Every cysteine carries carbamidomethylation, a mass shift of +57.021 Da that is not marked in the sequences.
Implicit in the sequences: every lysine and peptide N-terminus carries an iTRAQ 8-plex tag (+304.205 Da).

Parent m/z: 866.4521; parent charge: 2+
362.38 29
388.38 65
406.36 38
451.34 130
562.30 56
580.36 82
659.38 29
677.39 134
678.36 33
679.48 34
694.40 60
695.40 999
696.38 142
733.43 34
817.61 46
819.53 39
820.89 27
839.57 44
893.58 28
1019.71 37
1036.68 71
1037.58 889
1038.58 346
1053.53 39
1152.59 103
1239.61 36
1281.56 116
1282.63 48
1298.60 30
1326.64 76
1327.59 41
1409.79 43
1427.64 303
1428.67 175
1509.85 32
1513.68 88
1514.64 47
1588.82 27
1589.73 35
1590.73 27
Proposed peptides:
#1 TSSDPTCVEK	firm
Modified residues: only the fixed ones
Chemical formula: C58[13C]14H122N18[15N]2O26S
Monoisotopic mass: 1730.8970 Da
Mass error: -4.3 ppm
Share of listed intensity explained: 73%
Precursor neutral mass: 1730.890 Da
Fragment matches: b1 406.36, y1 451.34, b3-18 562.30, b3 or y2 580.36, b4-18 677.39, y3 679.48, b4 695.40, b4 isotope 696.38, y4 839.57, b6 893.58, y6-18 1019.71, y6 1037.58, y6 isotope 1038.58, b7 1053.53, y7 or b8 1152.59, y8 1239.61, b9 1281.56, b9 isotope 1282.63, y9 1326.64, y9 isotope 1327.59

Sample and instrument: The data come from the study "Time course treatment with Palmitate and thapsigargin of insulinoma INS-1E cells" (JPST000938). The material is from Rattus rattus. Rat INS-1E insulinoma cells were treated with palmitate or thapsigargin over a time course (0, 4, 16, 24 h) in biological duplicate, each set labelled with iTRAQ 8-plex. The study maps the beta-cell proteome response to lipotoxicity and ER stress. Sample details: material: INS-1E insulinoma cells; strain: INS-1E. Digest: trypsin. Tandem mass spectra were obtained on LTQ Orbitrap Velos by means of CID fragmentation. Low-resolution MS/MS; allow 0.5 m/z on fragment masses.